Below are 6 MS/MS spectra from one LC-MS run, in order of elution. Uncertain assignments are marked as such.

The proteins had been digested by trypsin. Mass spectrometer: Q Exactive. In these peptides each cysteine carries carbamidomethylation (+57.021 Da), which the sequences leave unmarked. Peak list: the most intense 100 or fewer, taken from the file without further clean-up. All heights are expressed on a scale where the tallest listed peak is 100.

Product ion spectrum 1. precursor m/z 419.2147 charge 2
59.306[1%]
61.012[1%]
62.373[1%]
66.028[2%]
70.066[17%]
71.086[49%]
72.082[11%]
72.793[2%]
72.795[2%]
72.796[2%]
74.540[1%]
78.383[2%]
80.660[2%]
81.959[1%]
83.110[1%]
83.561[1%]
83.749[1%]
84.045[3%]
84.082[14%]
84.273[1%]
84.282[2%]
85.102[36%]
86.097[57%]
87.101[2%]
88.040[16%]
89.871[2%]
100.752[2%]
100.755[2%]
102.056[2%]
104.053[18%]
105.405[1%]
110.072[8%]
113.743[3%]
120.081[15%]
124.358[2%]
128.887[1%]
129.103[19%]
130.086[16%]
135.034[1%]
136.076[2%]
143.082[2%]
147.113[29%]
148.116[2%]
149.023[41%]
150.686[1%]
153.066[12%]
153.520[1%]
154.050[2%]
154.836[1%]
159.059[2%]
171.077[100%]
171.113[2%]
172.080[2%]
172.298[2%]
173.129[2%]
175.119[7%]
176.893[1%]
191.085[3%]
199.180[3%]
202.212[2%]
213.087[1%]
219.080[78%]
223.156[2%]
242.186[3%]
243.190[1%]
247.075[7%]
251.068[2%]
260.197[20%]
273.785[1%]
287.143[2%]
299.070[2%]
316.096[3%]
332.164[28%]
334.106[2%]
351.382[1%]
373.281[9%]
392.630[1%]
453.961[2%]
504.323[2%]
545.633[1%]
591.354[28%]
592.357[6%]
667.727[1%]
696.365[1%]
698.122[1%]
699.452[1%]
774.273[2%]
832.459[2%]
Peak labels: 147.113 -> y1 | 260.197 -> y2 | 373.281 -> y3 | 504.323 -> y4 | 591.354 -> y5 | 247.075 -> b2 | 334.106 -> b3 | 129.103 -> y1-H2O | 130.086 -> y1-NH3 | 242.186 -> y2-H2O | 316.096 -> b3-H2O | 88.040 -> a1 | 219.080 -> a2 | 332.164 -> int(SML) | 84.082 -> immonium K-NH3 | 86.097 -> immonium L/I | 104.053 -> immonium M | 87.101 -> immonium L/I isotope | 148.116 -> y1 isotope | 592.357 -> y5 isotope
Best hit: DMSMLLK - leaning, 80% / none of these - doubtful, 20%

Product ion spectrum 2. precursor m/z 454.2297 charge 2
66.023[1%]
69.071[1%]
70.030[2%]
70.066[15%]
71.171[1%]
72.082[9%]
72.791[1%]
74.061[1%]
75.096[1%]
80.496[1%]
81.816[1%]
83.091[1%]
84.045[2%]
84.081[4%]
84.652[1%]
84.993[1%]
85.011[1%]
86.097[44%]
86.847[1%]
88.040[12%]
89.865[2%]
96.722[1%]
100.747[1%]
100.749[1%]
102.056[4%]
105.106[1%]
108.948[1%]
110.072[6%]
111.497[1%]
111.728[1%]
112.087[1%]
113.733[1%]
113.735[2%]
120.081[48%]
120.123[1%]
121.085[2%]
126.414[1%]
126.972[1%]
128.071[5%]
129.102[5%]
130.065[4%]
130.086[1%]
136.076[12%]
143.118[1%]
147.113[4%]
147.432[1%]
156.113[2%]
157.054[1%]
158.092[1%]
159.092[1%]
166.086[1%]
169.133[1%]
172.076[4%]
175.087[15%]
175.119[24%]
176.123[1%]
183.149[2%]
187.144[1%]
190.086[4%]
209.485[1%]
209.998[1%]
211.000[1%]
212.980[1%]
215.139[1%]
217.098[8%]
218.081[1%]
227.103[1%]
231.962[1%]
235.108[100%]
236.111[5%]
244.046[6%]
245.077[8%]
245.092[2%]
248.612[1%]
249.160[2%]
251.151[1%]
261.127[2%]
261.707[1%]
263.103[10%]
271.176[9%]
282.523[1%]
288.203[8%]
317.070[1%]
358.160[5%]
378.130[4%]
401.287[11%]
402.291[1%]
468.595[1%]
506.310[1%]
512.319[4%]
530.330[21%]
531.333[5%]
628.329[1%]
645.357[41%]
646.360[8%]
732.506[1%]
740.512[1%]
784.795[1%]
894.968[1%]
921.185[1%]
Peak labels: 175.119 -> y1 | 288.203 -> y2 | 401.287 -> y3 | 530.330 -> y4 | 645.357 -> y5 | 263.103 -> b2 | 378.130 -> b3 | 158.092 -> y1-NH3 | 271.176 -> y2-NH3 | 512.319 -> y4-H2O | 628.329 -> y5-NH3 | 245.092 -> b2-H2O | 88.040 -> a1 | 235.108 -> a2 | 245.077 -> int(DE) | 358.160 -> int(DEI) | 84.045 -> immonium E-H2O | 86.097 -> immonium L/I | 102.056 -> immonium E | 112.087 -> immonium R-NH3 | 120.081 -> immonium F | 121.085 -> immonium F isotope | 176.123 -> y1 isotope | 236.111 -> a2 isotope | 402.291 -> y3 isotope | 531.333 -> y4 isotope | 646.360 -> y5 isotope
Best hit: DFDEIIR - tentative, 40% / DFDELLR - tentative, 40% / none of these - doubtful, 20%
These differ only by I and L, which have the same mass.

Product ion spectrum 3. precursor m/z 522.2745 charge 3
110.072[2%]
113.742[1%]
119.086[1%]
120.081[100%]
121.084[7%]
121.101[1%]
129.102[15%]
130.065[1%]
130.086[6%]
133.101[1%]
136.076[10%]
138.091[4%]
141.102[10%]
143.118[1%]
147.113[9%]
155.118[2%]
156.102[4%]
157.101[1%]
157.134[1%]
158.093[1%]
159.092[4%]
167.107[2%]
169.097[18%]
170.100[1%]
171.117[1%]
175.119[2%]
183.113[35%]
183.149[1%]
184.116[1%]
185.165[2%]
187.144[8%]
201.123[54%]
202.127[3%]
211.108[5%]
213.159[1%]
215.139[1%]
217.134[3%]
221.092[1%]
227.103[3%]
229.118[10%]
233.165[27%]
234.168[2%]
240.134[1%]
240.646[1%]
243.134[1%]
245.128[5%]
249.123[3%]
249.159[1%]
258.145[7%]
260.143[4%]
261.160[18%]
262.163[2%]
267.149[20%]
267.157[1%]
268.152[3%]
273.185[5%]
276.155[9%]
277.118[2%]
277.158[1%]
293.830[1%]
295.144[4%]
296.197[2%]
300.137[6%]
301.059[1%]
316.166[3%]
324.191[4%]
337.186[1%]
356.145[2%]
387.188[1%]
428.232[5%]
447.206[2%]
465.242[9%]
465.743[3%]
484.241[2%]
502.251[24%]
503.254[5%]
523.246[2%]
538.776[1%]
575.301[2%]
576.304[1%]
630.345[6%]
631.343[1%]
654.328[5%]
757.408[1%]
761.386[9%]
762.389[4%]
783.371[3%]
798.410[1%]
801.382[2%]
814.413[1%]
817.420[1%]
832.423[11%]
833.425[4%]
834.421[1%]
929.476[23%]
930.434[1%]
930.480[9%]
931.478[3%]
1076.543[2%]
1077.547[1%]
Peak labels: no assignments
Best hit: unassigned

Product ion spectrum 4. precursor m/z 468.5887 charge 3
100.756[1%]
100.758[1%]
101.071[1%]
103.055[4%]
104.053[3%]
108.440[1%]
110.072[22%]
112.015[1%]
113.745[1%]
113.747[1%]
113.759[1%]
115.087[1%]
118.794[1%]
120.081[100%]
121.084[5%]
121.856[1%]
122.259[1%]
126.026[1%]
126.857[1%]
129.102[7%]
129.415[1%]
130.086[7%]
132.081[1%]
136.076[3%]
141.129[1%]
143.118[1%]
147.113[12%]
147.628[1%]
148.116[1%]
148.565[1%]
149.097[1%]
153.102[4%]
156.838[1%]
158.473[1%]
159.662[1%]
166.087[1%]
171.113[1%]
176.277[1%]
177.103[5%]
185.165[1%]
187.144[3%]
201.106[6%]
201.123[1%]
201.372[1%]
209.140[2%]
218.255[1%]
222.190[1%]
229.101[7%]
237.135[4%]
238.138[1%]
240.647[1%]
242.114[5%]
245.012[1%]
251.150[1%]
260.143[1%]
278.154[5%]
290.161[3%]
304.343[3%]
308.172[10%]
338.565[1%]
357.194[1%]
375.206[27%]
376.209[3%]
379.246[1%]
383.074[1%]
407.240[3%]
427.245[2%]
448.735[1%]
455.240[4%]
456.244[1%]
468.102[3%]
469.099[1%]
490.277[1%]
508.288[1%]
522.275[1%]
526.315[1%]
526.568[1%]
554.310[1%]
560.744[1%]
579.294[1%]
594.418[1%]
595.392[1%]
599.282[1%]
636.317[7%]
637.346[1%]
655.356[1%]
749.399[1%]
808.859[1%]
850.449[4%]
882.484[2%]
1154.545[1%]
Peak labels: no assignments
Best hit: no peptide assigned

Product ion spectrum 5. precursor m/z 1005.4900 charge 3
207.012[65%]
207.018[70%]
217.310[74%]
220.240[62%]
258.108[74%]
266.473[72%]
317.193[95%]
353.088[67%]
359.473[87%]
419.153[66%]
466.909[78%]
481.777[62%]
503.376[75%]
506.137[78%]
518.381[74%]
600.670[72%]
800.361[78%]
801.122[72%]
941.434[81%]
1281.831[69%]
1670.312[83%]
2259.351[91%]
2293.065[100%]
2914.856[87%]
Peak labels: no assignments
Best hit: no confident match

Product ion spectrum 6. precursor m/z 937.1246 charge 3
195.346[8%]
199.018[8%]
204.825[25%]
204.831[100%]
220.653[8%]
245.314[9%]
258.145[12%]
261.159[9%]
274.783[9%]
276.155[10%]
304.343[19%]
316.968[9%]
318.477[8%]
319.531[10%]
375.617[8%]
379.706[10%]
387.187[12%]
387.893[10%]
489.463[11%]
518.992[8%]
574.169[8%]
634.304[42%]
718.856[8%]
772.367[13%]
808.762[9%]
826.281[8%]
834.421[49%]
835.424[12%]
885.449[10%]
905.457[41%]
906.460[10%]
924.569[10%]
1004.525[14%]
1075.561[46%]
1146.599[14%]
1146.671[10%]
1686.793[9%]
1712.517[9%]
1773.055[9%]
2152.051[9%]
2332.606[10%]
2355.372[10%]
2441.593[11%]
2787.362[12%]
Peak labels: 276.155 -> y2 | 634.304 -> y5 | 834.421 -> y7 | 905.457 -> y8 | 1004.525 -> y9 | 1075.561 -> y10 | 1146.599 -> y11 | 772.367 -> b7 | 885.449 -> b8 | 258.145 -> y2-H2O | 387.187 -> y3-H2O | 261.159 -> int(FL) | 835.424 -> y7 isotope | 906.460 -> y8 isotope
Best hit: LDINQGMLGDCWFLAAVASLTQEEK - fairly confident, 90%
Modified residues: only the fixed ones | Chemical formula: C123H193N31O40S2 | Monoisotopic mass: 2808.3463 Da | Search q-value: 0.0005